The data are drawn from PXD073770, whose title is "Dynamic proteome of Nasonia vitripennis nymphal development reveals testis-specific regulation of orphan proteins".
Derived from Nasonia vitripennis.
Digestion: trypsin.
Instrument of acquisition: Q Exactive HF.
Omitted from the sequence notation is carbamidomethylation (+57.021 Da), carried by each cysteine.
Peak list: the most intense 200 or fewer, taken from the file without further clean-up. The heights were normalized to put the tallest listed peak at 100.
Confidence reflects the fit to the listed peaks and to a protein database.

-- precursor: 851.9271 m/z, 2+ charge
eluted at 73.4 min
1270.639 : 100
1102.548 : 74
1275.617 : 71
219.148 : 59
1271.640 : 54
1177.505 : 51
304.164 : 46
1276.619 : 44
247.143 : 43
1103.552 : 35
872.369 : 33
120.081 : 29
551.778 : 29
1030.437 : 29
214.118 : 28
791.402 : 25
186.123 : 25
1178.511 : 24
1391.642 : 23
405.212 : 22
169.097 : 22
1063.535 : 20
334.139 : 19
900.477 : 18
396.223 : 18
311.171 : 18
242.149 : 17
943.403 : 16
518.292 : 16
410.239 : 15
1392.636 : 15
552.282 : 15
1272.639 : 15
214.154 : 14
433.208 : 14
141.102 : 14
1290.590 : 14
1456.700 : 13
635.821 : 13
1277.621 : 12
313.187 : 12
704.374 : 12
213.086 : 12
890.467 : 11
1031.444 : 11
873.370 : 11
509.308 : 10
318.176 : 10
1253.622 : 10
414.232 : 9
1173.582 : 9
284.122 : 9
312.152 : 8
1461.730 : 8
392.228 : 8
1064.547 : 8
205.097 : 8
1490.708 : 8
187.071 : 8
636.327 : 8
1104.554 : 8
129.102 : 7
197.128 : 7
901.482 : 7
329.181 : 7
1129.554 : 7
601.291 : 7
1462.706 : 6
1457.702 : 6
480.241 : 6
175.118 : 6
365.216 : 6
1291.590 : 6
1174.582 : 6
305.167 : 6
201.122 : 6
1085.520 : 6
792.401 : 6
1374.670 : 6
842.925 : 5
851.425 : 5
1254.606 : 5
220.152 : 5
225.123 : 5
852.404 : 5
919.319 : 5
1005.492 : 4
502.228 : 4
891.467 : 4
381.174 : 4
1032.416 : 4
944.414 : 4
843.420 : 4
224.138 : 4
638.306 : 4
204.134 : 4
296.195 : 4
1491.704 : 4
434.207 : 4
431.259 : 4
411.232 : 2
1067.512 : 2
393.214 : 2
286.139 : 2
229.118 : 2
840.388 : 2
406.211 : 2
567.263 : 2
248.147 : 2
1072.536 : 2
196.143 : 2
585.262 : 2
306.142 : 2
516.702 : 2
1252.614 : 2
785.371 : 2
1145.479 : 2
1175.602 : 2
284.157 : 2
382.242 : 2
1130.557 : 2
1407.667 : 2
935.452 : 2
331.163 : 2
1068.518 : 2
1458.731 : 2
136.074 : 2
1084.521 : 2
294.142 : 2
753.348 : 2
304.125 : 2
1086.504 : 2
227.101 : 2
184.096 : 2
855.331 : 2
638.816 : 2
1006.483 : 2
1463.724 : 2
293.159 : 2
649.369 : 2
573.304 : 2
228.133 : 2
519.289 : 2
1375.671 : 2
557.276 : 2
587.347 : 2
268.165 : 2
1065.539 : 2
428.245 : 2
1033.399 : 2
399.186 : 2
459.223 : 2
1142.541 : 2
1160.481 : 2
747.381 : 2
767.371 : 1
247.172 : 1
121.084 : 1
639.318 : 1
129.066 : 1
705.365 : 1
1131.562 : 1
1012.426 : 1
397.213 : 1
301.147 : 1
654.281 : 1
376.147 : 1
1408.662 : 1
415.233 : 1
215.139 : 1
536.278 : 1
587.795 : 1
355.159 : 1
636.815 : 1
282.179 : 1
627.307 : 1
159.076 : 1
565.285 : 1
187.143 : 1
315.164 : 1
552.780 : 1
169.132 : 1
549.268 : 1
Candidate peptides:
1. VFGEPAPDVSWSINGK (99%)
Molecular formula: C78H115N19O24 | Calculated monoisotopic mass: 1701.8362 Da | Precursor error: +2.0 ppm | Bond coverage: 13 of 15
Fragment annotation:
1270.64 → y12
1102.55 → y10
219.15 → a2
1271.64 → y12 isotope
304.16 → b3
247.14 → b2
1103.55 → y10 isotope
120.08 → imm. F
551.78 → y10 2+
791.40 → y7
186.12 → y2-H2O
405.21 → a4
169.10 → internal PA
334.14 → internal FGE
518.29 → y5
552.28 → y10 2+ isotope
1272.64 → y12 2nd isotope
433.21 → b4
141.10 → internal PA-CO
1456.70 → y14
635.82 → y12 2+
704.37 → y6
213.09 → internal PD
890.47 → y8
318.18 → y3
1253.62 → y12-NH3
414.23 → y4-NH3
1173.58 → y11
284.12 → internal GEP
312.15 → internal PDV
205.10 → internal FG
187.07 → internal GE
636.33 → y12 2+ isotope
1104.55 → y10 2nd isotope
129.10 → y1-H2O
601.29 → b6
1457.70 → y14 isotope
480.24 → internal PAPDV
1174.58 → y11 isotope
305.17 → b3 isotope
201.12 → internal SI
1085.52 → y10-NH3
792.40 → y7 isotope
842.93 → precursor-H2O 2+
220.15 → a2 isotope
1005.49 → y9
891.47 → y8 isotope
381.17 → internal PAPD
843.42 → precursor-H2O 2+ isotope
204.13 → y2
434.21 → b4 isotope
431.26 → y4
406.21 → a4 isotope
248.15 → b2 isotope
585.26 → internal PDVSW
1252.61 → y12-H2O
227.10 → internal EP
573.30 → a6
228.13 → internal IN
399.19 → internal PDVS
121.08 → imm. F isotope
301.15 → y3-NH3
415.23 → y4-NH3 isotope
355.16 → internal GEPA
627.31 → y12-NH3 2+
159.08 → internal GE-CO
315.16 → internal SIN
552.78 → y10 2+ 2nd isotope